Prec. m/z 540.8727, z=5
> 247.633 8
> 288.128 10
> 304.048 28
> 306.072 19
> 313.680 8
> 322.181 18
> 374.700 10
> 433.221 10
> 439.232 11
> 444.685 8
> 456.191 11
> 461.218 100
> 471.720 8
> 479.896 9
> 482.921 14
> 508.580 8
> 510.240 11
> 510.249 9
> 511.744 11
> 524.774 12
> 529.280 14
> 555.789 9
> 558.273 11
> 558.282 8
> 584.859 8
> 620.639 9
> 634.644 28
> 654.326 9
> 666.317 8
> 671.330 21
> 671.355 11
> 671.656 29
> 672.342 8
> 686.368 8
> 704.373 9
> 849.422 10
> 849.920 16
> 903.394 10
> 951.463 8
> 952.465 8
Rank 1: M(ox)KANPIQGFSAKWDYDKNEWKK, 90%
Calculated monoisotopic mass: 2699.3166 Da; Precursor mass error: +3.9 ppm; Matched intensity: 42%; Backbone bonds with an ion: 7 of 21; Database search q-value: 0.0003; Protein match: Cytochrome c oxidase subunit 4 isoform 1, mitochondrial (Cox4i1, P19783); Position in protein: 148-169; Protein's organism: Mus musculus; Observed mass: 2699.327 Da; Residues whose order the peaks leave open: M1-N4, G8-F9, S10-D14, Y15-K17, N18-K22
Labelled peaks: 433.22 [a4]; 461.22 [b4]; 555.79 [y8++]; 558.27 [b5]; 634.64 [y15+++]; 654.33 [b6-NH3]; 666.32 [b17+++]; 671.36 [b6]; 686.37 [y5-H2O]; 704.37 [y5]; 849.42 [y13++]; 849.92 [y13++ isotope]; 951.46 [y15++]

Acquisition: The sample was taken from Mus musculus. The peptides went into the measurement without being digested by a protease. MS/MS acquired on timsTOF HT.